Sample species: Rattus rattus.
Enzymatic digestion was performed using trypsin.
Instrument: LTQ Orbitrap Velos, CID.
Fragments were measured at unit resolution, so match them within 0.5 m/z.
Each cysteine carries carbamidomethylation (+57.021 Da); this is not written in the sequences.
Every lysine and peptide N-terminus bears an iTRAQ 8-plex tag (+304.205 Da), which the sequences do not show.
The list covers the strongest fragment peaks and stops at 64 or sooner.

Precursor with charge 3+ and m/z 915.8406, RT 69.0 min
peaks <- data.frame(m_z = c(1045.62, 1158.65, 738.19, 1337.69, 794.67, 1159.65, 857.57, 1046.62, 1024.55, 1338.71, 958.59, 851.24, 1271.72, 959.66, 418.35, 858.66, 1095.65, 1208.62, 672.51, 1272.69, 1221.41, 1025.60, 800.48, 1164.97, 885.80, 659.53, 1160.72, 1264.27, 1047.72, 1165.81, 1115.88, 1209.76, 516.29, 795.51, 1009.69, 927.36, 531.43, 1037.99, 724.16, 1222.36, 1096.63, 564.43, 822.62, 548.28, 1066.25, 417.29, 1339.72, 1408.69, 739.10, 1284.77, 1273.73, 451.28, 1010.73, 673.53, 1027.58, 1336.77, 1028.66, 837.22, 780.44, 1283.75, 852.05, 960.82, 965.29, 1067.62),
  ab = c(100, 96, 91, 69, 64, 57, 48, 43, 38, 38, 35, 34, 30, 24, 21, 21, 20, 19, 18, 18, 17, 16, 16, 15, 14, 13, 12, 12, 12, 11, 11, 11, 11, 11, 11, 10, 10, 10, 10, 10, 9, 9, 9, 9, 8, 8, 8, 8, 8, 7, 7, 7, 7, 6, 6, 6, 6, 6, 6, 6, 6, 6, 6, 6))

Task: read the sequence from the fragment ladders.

For the precursor at m/z 915.8406 in charge state 3+, the neutral mass is 2744.500 Da.

Stepping through the y ions from the C-terminus, beginning from water plus a proton (19.018):
y ion 417.29: +398.27 = a gap, not read here
y ion 516.29: +99.00 = V
y ion 672.51: +156.22 = possibly R, or G + V (order not shown)
y ion 800.48: +127.97 = Q
y ion 857.57: +57.09 = G
y ion 958.59: +101.02 = T
y ion 1045.62: +87.03 = S
y ion 1158.65: +113.03 = L/I
y ion 1271.72: +113.07 = L/I
y ion 1408.69: +136.97 = H
Interval from the last y ion to the full peptide (MH+): 1336.82 = a gap, not read here

Series: b; read from: N-terminus; start: a proton (1.007):
b1 418.35: +417.34 = L/I with the terminal +304.21
b2 531.43: +113.08 = L/I
b3 659.53: +128.10 = Q
b4 822.62: +163.09 = Y
b6 1024.55: +201.93 = possibly A + M, or D + S, or T + T (order not shown)
b7 1095.65: +71.10 = A
b8 1208.62: +112.97 = L/I
b9 1337.69: +129.07 = E

Partial sequence: LLQY<201.93>ALEHLLSTGQ<156.22>V<398.27>. L stands for leucine or isoleucine, which have the same mass.

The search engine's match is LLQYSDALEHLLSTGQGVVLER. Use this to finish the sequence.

201.93 Da is SD, whose residues add up to 202.059.
156.22 Da is GV, whose residues add up to 156.090.
398.27 Da is LER, whose residues add up to 398.228.
Peptide mass: 2744.502 Da (calculated).

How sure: 99%
Fragment ions: y3+ at 417.29, b1+ at 418.35, y4+ at 516.29, b2+ at 531.43, b3+ at 659.53, y6+ at 672.51, y6+ isotope at 673.53, b10++ at 738.19, b11++ at 794.67, y7+ at 800.48, b4+ at 822.62, b12++ at 851.24, y8+ at 857.57, y8+ isotope at 858.66, y9+ at 958.59, y9+ isotope at 959.66, b6+ at 1024.55, b6+ isotope at 1025.60, y10-H2O+ at 1027.58, b16++ at 1037.99, y10+ at 1045.62, y10+ isotope at 1046.62, b17++ at 1066.25, a7+ at 1067.62, b7+ at 1095.65, b7+ isotope at 1096.63, b18++ at 1115.88, y11+ at 1158.65, y11+ isotope at 1159.65, y21++ or b19++ at 1164.97, b8+ at 1208.62, b8+ isotope at 1209.76, y12+ at 1271.72, y12+ isotope at 1272.69, b9+ at 1337.69, b9+ isotope at 1338.71, y13+ at 1408.69